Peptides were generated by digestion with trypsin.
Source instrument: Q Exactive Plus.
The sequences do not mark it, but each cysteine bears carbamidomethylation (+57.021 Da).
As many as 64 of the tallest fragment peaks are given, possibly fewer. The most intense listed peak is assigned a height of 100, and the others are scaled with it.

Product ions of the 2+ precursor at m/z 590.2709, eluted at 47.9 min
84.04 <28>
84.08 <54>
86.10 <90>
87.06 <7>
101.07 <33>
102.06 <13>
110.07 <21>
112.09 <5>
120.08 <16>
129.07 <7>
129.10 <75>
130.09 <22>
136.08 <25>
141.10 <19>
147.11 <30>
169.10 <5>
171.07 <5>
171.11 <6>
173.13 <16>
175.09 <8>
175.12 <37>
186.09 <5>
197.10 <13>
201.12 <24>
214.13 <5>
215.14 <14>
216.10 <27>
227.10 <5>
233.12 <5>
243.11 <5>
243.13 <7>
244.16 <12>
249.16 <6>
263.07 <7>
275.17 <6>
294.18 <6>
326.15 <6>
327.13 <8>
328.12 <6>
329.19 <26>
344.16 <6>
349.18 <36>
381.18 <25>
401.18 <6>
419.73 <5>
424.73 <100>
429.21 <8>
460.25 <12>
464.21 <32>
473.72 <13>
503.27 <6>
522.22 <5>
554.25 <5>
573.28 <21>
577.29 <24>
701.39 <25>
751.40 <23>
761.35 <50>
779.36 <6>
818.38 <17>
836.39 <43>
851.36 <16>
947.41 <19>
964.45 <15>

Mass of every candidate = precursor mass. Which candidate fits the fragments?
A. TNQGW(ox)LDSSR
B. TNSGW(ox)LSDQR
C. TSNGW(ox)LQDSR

A
A count of matched b and y ions gives 10 for A, 3 for B and 1 for C.

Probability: 90%
Identified fragments:
175.12,y1 +R
349.18,y3 +SS
464.21,y4 +D
577.29,y5 +L
779.36,y6 +W(ox)
836.39,y7 +G
964.45,y8 +Q
216.10,b2 +TN
344.16,b3 +Q
401.18,b4 +G
761.35,y6-H2O
381.18,y6-H2O^2
818.38,y7-H2O
947.41,y8-NH3
473.72,y8-H2O^2
327.13,b3-NH3
84.04,imm. Q-NH3
86.10,imm. L/I
87.06,imm. N
101.07,imm. Q
112.09,imm. R-NH3